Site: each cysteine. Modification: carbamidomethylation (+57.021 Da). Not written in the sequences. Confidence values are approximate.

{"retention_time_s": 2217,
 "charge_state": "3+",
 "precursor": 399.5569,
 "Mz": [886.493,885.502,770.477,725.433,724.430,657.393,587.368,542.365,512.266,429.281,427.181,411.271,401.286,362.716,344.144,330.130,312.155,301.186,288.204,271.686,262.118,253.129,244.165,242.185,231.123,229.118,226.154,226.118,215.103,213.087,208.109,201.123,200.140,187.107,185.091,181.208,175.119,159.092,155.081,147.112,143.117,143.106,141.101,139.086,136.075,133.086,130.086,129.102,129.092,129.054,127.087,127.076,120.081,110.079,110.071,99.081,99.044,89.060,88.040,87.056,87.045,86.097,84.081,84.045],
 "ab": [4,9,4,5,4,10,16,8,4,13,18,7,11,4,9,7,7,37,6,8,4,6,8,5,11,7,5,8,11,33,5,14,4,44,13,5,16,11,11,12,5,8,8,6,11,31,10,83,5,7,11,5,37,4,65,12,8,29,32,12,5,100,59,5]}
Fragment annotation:
84.081: immonium K-NH3
86.097: immonium L/I
88.040: immonium D
129.102: y1-H2O
130.086: y1-NH3
147.112: y1
185.091: a2
213.087: b2
226.154: y2-H2O
244.165: y2
271.686: y5 2+
301.186: y3
312.155: b3
330.130: int(DVD)
344.144: int(DLD)
411.271: y4-H2O
427.181: b4
429.281: y4
542.365: y5
657.393: y6
770.477: y7
885.502: y8
Match: PDVDLDLKGPK
Reliability: 0.99
Bonds covered: 9 of 10
Species: Mus musculus
Specificity: one end was not made by the enzyme
Residues whose order the peaks leave open: P1-D2

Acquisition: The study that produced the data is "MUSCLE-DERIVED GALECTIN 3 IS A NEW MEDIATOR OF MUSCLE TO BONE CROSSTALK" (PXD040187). The sample is from Mus musculus. Peptides were generated by digestion with trypsin. For these measurements the instrument was Q Exactive.